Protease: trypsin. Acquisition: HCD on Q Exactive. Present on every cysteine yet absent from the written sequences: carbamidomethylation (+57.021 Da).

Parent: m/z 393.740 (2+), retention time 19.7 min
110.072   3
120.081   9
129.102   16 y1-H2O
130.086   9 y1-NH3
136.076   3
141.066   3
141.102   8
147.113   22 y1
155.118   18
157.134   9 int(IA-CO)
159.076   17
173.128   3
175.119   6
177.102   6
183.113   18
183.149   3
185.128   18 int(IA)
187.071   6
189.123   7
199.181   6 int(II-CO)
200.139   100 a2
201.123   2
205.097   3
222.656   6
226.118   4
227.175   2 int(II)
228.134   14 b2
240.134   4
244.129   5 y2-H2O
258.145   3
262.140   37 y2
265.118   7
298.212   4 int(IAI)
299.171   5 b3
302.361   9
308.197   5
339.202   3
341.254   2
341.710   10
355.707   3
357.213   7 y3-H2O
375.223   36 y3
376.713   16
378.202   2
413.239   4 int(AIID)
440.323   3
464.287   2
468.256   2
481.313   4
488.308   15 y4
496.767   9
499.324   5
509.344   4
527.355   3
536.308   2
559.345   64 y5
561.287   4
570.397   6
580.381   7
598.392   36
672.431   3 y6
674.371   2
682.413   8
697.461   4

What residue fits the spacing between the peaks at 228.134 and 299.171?
Peak-to-peak difference 71.037; matches alanine (A), residue mass 71.037.

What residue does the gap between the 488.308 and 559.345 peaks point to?
It works out to 71.037, which fits alanine (A) (residue mass 71.037).

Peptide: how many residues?
The peptide has 7 residues.

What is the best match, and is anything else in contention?
1. NIAIIDK	near certain

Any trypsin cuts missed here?
None.